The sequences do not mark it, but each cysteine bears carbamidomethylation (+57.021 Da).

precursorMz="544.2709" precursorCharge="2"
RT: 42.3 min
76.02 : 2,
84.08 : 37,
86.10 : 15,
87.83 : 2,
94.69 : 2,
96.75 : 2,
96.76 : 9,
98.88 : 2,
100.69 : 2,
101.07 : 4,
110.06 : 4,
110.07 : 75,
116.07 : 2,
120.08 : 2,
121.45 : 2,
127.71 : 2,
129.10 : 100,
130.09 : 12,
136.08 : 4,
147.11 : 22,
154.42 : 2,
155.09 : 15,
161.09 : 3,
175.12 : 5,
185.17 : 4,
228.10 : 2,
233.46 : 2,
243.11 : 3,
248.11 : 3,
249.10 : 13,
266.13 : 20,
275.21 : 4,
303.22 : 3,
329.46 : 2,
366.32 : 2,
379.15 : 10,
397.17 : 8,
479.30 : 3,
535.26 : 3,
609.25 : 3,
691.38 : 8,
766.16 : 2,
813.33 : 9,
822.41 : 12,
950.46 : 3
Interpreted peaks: y1 147.11, y2 275.21, y4 479.30, y6 691.38, y7 822.41, y8 950.46, b2 266.13, b3 397.17, b5 609.25, b7 813.33, y1-H2O 129.10, y1-NH3 130.09, b2-H2O 248.11, b2-NH3 249.10, b3-H2O 379.15, parent-H2O++ 535.26, immonium K-NH3 84.08, immonium Q 101.07, immonium H 110.07, immonium F 120.08
Call: HQMPDGFKK (confidence 0.99)
PTMs: none | Formula: C48H74N14O13S | Calculated mass: 1086.5280 Da | Precursor error: -0.7 ppm | Explained intensity: 78% | Backbone bonds with an ion: 6 of 8 | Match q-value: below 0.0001 | Observed mass: 1086.527 Da | Order not fixed by the main ion series: P4-D5, G6-F7

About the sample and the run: In terms of species, the sample is from Trichoplax sp. H2. Sample details: material: whole animals. Digestion of the proteins employed trypsin. Instrument: Q Exactive, HCD.